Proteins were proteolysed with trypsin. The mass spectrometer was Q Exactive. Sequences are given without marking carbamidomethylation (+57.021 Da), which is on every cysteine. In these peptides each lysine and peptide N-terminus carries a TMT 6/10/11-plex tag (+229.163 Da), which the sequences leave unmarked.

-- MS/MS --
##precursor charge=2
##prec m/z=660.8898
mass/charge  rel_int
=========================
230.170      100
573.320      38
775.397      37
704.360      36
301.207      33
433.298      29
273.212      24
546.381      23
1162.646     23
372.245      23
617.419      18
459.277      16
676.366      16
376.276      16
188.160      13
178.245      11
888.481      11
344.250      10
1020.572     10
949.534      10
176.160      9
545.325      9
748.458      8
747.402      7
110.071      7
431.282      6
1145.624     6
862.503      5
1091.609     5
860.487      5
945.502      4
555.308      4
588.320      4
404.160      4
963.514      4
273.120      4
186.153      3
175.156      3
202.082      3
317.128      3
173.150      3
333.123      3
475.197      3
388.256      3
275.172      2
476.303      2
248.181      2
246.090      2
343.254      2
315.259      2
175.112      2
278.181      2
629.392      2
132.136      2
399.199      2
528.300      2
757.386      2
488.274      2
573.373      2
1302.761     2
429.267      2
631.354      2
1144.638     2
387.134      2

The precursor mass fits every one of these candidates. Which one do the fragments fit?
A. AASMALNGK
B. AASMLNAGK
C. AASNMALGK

Option: C; peptide: AASNMALGK. Ion matches (b and y): 10 for A, 10 for B and 16 for C.

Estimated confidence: very strong
Identified fragments:
230.170	whole tag
573.320	b4
775.397	b6
704.360	b5
301.207	b1
433.298	y2
273.212	a1
546.381	y3
372.245	b2
617.419	y4
459.277	b3
676.366	a5
376.276	y1
888.481	b7
344.250	a2
1020.572	y8
949.534	y7
545.325	a4
748.458	y5
747.402	a6
431.282	a3
862.503	y6
860.487	a7
945.502	b8
555.308	b4-18
404.160	internal ASNM
273.120	internal ASN
202.082	internal SN
317.128	internal NMA
333.123	internal SNM
246.090	internal NM
757.386	b6-18